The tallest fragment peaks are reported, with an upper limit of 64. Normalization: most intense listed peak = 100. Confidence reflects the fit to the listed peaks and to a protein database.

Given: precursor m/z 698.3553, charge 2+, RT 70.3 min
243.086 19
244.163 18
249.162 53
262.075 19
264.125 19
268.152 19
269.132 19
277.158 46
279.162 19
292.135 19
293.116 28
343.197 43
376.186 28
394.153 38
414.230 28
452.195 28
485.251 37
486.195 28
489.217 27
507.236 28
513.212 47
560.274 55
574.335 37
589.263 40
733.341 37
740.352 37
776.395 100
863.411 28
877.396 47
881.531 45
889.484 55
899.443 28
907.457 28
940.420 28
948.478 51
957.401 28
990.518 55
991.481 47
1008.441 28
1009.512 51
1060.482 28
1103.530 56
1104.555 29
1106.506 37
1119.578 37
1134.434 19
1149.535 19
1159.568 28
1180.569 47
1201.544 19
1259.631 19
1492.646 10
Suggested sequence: LYETLSDIQTGR - 90%
PTMs: none
Formula: C60H98N16O22
Precursor error: -5.8 ppm
Intensity explained: 23%
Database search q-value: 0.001
Measured neutral mass: 1394.696 Da
Fragment matches:
243.086 19 ?
244.163 18 ?
249.162 53 a2
262.075 19 ?
264.125 19 ?
268.152 19 ?
269.132 19 ?
277.158 46 b2
279.162 19 ?
292.135 19 ?
293.116 28 ?
343.197 43 ?
376.186 28 ?
394.153 38 ?
414.230 28 ?
452.195 28 ?
485.251 37 ?
486.195 28 ?
489.217 27 ?
507.236 28 b4
513.212 47 ?
560.274 55 ?
574.335 37 y5
589.263 40 ?
733.341 37 ?
740.352 37 ?
776.395 100 y7
863.411 28 ?
877.396 47 ?
881.531 45 ?
889.484 55 y8
899.443 28 ?
907.457 28 ?
940.420 28 ?
948.478 51 ?
957.401 28 ?
990.518 55 y9
991.481 47 ?
1008.441 28 ?
1009.512 51 ?
1060.482 28 ?
1103.530 56 ?
1104.555 29 ?
1106.506 37 ?
1119.578 37 y10
1134.434 19 ?
1149.535 19 ?
1159.568 28 ?
1180.569 47 ?
1201.544 19 ?
1259.631 19 ?
1492.646 10 ?

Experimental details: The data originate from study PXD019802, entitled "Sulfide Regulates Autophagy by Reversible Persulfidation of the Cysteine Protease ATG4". Sample origin: Arabidopsis thaliana. Conditions of this sample: genotype: wild type; material: leaf; treatment: abscisic acid; time: 3 h; medium: soil; extract: persulfidated proteins (tag-switch, streptavidin enrichment). Digested with trypsin. MS used: TripleTOF 5600.